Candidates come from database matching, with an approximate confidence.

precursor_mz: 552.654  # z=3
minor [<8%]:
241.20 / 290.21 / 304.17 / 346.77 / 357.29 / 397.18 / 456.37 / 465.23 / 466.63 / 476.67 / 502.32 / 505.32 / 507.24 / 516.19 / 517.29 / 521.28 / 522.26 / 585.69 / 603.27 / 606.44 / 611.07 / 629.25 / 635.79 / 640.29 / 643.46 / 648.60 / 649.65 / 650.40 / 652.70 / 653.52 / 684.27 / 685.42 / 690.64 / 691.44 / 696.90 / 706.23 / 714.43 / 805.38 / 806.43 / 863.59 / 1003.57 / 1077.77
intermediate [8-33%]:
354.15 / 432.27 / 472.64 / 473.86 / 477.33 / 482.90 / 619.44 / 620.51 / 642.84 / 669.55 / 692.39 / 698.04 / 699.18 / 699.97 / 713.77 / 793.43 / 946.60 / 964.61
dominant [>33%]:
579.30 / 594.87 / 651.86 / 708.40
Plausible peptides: {"(fo)-LVINGKPITIFQER": "85%", "other": "15%"}
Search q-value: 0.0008; Residues whose order the peaks leave open: L1-V2, G5-K6, P7-I8, E13-R14
Annotated peaks: 651.86 [y(11)^2], 579.30 [y(4)], 708.40 [y(12)^2], 594.87 [y(10)^2], 946.60 [b(9)-18], 473.86 [b(9)-18^2], 432.27 [y(3)], 472.64 [y(12)^3], 692.39 [y(5)], 354.15 [b(3)], 964.61 [b(9)], 642.84 [y(11)-18^2], 482.90 [b(9)^2], 793.43 [y(6)], 502.32 [y(8)^2], 1077.77 [b(10)], 863.59 [b(8)], 653.52 [b(6)], 1003.57 [y(8)], 241.20 [b(2)], 304.17 [y(2)]

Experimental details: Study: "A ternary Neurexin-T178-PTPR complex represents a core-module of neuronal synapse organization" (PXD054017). Species in the dataset: Mus musculus and Rattus norvegicus. Sample details: material: brain membrane fraction; treatment: affinity purification with anti-GBRG2; method: Orbitrap Elite, CID top10. The proteins had been digested by trypsin. Fragments were measured at unit resolution, so match them within 0.5 m/z.